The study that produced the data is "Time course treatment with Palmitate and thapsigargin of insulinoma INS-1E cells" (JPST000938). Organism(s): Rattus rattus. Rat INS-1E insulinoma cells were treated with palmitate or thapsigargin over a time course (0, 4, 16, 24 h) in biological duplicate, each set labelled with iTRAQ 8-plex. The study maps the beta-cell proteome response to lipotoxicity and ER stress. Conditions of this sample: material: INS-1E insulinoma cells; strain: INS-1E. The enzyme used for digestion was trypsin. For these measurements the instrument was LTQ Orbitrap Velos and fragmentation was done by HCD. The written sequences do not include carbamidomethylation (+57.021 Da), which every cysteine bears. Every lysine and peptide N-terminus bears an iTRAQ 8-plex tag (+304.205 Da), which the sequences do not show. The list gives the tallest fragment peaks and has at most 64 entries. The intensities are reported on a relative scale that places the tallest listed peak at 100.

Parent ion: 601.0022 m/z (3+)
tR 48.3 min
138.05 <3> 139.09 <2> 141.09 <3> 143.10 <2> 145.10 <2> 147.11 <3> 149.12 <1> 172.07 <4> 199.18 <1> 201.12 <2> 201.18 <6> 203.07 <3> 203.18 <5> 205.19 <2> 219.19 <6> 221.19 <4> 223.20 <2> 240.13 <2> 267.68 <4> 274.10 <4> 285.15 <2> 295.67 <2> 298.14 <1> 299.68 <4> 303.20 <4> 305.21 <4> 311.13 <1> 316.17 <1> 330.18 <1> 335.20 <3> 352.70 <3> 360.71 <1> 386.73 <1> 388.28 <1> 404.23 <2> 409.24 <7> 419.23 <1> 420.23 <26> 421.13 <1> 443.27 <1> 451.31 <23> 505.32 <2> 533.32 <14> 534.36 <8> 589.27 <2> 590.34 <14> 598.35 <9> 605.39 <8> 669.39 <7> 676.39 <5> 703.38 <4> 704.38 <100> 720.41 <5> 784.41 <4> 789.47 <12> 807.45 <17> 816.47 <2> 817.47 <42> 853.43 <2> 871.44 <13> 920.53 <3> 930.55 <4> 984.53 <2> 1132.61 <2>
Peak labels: 451.31 y_1, 598.35 y_2, 299.68 y_2²⁺, 669.39 y_3, 335.20 y_3²⁺, 784.41 y_4, 871.44 y_5, 984.53 y_6, 420.23 b_1, 533.32 b_2, 590.34 b_3, 704.38 b_4, 817.47 b_5, 930.55 b_6, 1132.61 b_8, 534.36 y_2-CH4SO, 267.68 y_2-CH4SO²⁺, 605.39 y_3-CH4SO, 303.20 y_3-CH4SO²⁺, 720.41 y_4-CH4SO, 807.45 y_5-CH4SO, 853.43 y_5-H2O, 920.53 y_6-CH4SO, 505.32 a_2, 676.39 a_4, 789.47 a_5, 172.07 GN internal, 201.12 IS internal, 203.07 SD internal, 274.10 SDA internal, 285.15 IGN internal, 421.13 SDAM(+15.99) internal, 305.21 cleaved tag
What it could be:
1. DIGNIISDAM(+15.99)K | 99%
Chemical formula: C63[13C]14H133N19[15N]2O25S
Calculated monoisotopic mass: 1799.9913 Da
Mass error: -3.6 ppm
Measured neutral mass: 1799.985 Da
Residues the ladder does not order: none